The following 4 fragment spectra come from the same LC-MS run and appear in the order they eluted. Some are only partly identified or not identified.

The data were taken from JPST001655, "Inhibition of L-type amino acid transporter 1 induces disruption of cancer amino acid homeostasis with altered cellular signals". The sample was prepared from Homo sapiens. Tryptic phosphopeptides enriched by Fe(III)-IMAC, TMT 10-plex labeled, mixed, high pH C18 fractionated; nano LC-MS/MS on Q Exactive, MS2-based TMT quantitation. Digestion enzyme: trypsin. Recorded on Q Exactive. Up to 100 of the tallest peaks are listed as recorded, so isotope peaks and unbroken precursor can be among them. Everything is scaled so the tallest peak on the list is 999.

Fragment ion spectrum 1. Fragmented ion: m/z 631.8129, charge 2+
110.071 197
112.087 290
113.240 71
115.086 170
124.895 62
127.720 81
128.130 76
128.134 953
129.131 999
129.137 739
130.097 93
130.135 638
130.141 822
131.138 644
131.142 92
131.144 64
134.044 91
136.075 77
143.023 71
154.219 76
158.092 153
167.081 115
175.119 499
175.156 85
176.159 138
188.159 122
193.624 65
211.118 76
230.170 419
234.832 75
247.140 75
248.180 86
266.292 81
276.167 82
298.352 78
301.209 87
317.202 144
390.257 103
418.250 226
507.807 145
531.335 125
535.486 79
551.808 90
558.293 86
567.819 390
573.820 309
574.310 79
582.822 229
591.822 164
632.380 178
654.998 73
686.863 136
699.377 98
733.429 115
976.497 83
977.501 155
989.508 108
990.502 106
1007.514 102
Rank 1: [TMT6plex]-STITTSS[Phospho]TR (60%); else [TMT6plex]-STITTS[Phospho]STR (20%); else [TMT6plex]-STITT[Phospho]SSTR (5%); else [TMT6plex]-STIT[Phospho]TSSTR (5%)
Positional isomers that this scan does not fully resolve.
Marked peaks, taking the likeliest candidate:
  112.087 imm. R-NH3
  128.130 reporter
  128.134 reporter
  129.131 reporter
  129.137 reporter
  130.135 reporter
  130.141 reporter
  131.138 reporter
  131.142 reporter
  131.144 reporter
  158.092 y1-NH3
  175.119 y1
  230.170 tag ion
  276.167 y2
  317.202 b1
  390.257 a2
  418.250 b2
  531.335 b3
  582.822 precursor-H3PO4++
  733.429 b5

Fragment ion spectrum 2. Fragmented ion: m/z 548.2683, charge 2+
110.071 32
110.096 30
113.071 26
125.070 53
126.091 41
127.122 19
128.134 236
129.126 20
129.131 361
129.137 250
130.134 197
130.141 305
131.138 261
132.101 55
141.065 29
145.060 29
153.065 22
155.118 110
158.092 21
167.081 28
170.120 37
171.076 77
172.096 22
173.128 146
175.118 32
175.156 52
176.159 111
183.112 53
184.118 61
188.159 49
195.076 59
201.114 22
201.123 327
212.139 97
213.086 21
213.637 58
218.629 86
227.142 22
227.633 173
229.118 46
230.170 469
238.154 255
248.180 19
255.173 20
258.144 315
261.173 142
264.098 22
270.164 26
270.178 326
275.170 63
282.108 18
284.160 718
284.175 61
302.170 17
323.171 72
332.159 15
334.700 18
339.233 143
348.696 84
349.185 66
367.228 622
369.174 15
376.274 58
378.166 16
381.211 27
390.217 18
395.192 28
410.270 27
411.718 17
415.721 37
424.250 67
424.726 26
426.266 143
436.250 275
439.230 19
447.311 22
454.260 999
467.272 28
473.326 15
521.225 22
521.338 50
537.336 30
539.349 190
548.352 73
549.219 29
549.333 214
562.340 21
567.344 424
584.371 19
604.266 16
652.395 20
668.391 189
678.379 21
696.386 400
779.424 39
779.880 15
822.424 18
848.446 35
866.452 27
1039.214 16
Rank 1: [TMT6plex]-HSLETS[Phospho]L (95%)
Marked peaks:
  110.071 imm. H
  127.122 reporter
  128.134 reporter
  129.126 reporter
  129.131 reporter
  129.137 reporter
  130.134 reporter
  130.141 reporter
  131.138 reporter
  132.101 y1
  201.123 y2-H3PO4
  230.170 tag ion
  302.170 y3-H3PO4
  339.233 a1
  348.696 b4++
  367.228 b1
  390.217 b5-H2O++
  426.266 a2
  436.250 b2-H2O
  454.260 b2
  539.349 a3
  567.344 b3
  668.391 a4
  678.379 b4-H2O
  696.386 b4
  779.424 b5-H2O
  866.452 b6-H3PO4

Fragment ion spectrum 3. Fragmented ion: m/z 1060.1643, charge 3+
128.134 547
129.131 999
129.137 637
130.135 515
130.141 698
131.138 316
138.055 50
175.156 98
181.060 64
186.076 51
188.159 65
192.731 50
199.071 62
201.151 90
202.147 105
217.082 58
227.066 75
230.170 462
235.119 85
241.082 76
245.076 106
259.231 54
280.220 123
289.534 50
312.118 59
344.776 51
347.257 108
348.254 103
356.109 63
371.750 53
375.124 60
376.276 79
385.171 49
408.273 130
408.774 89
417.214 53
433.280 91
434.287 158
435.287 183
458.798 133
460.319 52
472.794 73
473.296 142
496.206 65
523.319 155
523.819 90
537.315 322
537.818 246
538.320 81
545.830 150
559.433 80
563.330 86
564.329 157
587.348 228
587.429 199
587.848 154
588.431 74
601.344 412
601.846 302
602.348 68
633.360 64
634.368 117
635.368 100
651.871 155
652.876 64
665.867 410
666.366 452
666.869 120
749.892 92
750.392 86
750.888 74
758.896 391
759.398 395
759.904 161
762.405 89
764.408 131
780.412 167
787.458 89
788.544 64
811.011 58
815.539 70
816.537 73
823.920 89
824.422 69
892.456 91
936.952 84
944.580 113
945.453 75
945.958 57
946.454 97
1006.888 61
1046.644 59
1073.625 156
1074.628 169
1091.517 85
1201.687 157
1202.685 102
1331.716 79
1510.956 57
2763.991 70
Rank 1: no peptide assigned

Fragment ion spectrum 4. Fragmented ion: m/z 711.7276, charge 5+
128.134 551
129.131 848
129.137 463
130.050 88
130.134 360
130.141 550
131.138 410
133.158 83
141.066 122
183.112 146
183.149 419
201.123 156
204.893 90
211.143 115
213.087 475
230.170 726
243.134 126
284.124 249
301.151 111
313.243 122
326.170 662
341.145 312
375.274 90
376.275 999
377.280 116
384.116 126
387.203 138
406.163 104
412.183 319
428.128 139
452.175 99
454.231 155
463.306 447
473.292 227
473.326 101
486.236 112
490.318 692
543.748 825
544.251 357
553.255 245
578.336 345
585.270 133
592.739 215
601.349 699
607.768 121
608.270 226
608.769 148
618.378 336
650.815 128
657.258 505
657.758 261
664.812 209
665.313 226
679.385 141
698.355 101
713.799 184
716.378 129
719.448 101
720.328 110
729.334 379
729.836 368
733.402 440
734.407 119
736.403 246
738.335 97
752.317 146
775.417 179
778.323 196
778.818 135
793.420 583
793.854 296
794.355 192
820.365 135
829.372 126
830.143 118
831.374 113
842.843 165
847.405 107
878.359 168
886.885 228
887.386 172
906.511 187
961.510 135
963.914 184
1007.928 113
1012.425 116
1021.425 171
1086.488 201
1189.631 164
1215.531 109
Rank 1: [TMT6plex]-EREES[Phospho]EDELEEAN[Deamidated]GNNPIDIEVDQNK[TMT6plex] (80%); else other (20%)
Marked peaks:
  128.134 reporter
  129.131 reporter
  129.137 reporter
  130.134 reporter
  130.141 reporter
  131.138 reporter
  183.149 int PI-CO
  211.143 int PI
  230.170 tag ion
  243.134 int EL
  326.170 int PID
  376.275 y1
  377.280 y1 isotope
  387.203 b4++
  473.292 y2-NH3
  486.236 b6-H3PO4++
  490.318 y2
  543.748 b7-H3PO4++
  544.251 b7-H3PO4++ isotope
  592.739 b7++
  601.349 y3-NH3
  608.270 b8-H3PO4++
  608.769 b8-H3PO4++ isotope
  618.378 y3
  657.258 b8++
  657.758 b8++ isotope
  664.812 b9-H3PO4++
  665.313 b9-H3PO4++ isotope
  713.799 b9++
  716.378 y4-NH3
  729.334 b10-H3PO4++
  729.836 b10-H3PO4++ isotope
  733.402 y4
  734.407 y4 isotope
  778.323 b10++
  778.818 b10++ isotope
  793.854 b11-H3PO4++
  794.355 b11-H3PO4++ isotope
  829.372 b12-H3PO4++
  842.843 b11++
  878.359 b12++
  886.885 b13-H3PO4++
  887.386 b13-H3PO4++ isotope
  961.510 y6
  1086.488 b7-H3PO4
  1189.631 y8
  1215.531 b8-H3PO4